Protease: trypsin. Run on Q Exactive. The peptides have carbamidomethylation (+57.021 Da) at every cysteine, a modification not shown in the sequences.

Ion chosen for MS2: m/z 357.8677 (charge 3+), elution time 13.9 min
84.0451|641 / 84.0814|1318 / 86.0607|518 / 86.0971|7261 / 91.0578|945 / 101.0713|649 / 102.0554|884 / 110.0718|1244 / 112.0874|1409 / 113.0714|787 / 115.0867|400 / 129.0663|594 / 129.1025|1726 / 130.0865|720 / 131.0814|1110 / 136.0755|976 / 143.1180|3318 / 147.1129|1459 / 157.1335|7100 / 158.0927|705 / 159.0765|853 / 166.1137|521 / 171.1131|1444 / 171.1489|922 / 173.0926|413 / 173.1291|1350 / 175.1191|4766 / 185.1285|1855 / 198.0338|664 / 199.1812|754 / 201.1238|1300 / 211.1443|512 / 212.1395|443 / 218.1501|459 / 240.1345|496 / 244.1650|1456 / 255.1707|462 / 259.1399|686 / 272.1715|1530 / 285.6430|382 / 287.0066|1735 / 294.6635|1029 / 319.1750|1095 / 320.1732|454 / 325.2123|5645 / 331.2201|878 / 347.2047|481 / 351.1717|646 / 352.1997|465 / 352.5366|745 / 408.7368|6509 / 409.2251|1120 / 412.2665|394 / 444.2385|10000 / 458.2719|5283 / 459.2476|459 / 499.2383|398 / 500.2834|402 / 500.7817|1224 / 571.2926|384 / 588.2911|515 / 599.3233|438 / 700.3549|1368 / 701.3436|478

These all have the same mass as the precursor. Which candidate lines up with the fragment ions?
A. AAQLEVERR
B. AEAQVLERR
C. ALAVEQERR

Candidate C, ALAVEQERR.

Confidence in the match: strong
Fragment annotation:
* 84.0451 = imm. E-18
* 86.0971 = imm. L/I
* 101.0713 = imm. Q
* 102.0554 = imm. E
* 112.0874 = imm. R-17
* 157.1335 = a2
* 158.0927 = y1-17
* 166.1137 = y2^2+
* 175.1191 = y1
* 185.1285 = b2
* 294.6635 = y4^2+
* 331.2201 = y2
* 444.2385 = y7^2+
* 500.7817 = y8^2+
* 571.2926 = y4-17